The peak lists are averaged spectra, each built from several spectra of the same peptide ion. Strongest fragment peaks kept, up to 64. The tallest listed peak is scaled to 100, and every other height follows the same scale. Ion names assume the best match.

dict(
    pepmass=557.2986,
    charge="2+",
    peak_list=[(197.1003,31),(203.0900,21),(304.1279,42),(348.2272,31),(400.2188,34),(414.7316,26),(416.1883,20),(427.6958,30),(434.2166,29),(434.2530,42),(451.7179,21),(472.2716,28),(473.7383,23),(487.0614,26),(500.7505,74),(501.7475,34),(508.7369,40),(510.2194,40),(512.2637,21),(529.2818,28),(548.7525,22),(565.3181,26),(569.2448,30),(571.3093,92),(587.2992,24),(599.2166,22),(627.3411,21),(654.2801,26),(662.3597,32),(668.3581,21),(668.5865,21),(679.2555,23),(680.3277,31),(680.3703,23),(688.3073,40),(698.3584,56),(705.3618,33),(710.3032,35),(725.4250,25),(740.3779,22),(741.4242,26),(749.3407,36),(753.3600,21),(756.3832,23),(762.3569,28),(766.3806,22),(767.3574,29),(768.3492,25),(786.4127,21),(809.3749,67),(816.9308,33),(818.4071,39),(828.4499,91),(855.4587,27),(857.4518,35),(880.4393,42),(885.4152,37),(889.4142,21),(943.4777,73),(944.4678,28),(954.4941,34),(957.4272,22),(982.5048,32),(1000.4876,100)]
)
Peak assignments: y8²⁺ at 414.7316, y4 at 434.2530, y10²⁺ at 500.7505, y5 at 571.3093, b7 at 680.3277, y7 at 741.4242, b8-H2O at 749.3407, b8 at 767.3574, b8 M+1 at 768.3492, y8 at 828.4499, b9 at 880.4393, y9 at 943.4777, y9 M+1 at 944.4678, y10-H2O at 982.5048, y10 at 1000.4876
Sequences that fit:
1. LGDSGIHSLSK	0.99
Formula: C47H80N14O17
Calculated monoisotopic mass: 1112.5826 Da
Matched intensity: 34%
Cleavages seen: 8 of 10

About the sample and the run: Taxon: Zea mays. Fragmented using CID.